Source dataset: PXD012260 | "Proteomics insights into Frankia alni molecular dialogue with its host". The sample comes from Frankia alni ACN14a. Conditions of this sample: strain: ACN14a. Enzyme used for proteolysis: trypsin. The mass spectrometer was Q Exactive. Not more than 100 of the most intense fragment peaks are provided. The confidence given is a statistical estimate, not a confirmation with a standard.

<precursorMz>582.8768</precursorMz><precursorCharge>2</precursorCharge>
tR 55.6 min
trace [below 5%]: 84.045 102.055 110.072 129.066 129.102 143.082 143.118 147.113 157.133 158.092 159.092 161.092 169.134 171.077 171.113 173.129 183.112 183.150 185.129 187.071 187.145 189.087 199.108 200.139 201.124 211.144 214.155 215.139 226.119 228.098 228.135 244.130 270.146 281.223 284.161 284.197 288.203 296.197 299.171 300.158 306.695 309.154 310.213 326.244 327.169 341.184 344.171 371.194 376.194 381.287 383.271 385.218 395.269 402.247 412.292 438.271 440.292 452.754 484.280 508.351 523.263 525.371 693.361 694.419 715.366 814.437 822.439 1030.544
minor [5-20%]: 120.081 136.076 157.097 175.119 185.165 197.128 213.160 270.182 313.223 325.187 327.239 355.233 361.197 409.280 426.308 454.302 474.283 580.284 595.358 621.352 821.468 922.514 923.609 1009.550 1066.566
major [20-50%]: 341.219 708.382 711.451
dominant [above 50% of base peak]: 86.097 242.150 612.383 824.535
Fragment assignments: y1 +R 175.119; y2 +I 288.203; y3 +N 402.247; y5 +PI 612.383; y5²⁺ 306.695; y6 +V 711.451; y7 +L 824.535; y8 +V 923.609; b2 +AG 129.066; b3 +L 242.150; b4 +V 341.219; b5 +L 454.302; y1-NH3 158.092; y3-NH3 385.218; y5-NH3 595.358; y6-NH3 694.419; a3 214.155; a4 313.223; a5 426.308; internal GL-CO 143.118; internal VP-CO 169.134; internal GL 171.113; internal PI-CO 183.150; internal LV-CO 185.165; internal VP 197.128; internal IN-CO 200.139; internal PI 211.144; internal LV 213.160; internal IN 228.135; internal GLV 270.182; internal LVP 310.213; internal PIN 325.187; internal LVL 326.244; internal VLVP 409.280; internal PINI 438.271; Imm-L/I 86.097
Potential peptides:
* AGLVLVPINIR	99%
Formula: C54H97N15O13
Calculated monoisotopic mass: 1163.7390 Da
Mass error: +0.0 ppm
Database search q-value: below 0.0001
Protein's organism: Frankia alni
Observed mass: 1163.739 Da
Residues whose order the peaks leave open: A1-G2, P7-I8
Likely interfering peptide: VGSTLSFLWR/2 at m/z 583.32, with b2 157.097; b3 244.130; y2 361.197; y3 474.283; y4 621.352; y5 708.382; y6 821.468; y7 922.514; y8 1009.550; y9 1066.566